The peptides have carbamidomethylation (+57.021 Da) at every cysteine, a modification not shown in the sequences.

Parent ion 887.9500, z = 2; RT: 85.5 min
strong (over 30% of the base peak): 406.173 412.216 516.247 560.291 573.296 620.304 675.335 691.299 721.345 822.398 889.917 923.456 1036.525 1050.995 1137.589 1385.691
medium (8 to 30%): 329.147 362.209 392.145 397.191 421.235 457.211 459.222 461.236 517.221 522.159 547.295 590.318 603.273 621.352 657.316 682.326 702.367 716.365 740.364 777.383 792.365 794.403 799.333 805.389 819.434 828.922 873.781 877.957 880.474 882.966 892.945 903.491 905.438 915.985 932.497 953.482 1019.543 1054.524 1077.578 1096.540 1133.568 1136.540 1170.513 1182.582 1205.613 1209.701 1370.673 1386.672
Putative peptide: LGFEDLFTITNYQLT - 90%
Calculated mass: 1773.8825 Da
Precursor mass error: +1.6 ppm
Explained intensity: 33%
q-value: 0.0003
Protein match: GCN5-related N-acetyltransferase (Fjoh_4304, A5FBV7)
Residues: 229-243
Species: Flavobacterium johnsoniae
Neutral mass: 1773.885 Da
Order not fixed by the main ion series: L1-L6, N11-T15
Matched peaks: 620.304 = y5-H2O, 822.398 = b7, 675.335 = b6, 1036.525 = b9, 923.456 = b8, 406.173 = int NYQ, 721.345 = y6-H2O, 1137.589 = b10, 953.482 = y8, 794.403 = a7, 392.145 = int FED, 905.438 = b8-H2O, 657.316 = b6-H2O, 362.209 = int LFT

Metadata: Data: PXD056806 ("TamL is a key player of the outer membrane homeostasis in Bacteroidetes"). Origin (species): Flavobacterium johnsoniae. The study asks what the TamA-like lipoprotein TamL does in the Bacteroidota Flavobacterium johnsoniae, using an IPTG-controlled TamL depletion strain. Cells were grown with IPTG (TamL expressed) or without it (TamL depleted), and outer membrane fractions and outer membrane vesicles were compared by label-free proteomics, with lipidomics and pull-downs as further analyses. Recorded for this sample: medium: CYE medium. The digestion used trypsin. Recorded on timsTOF Pro.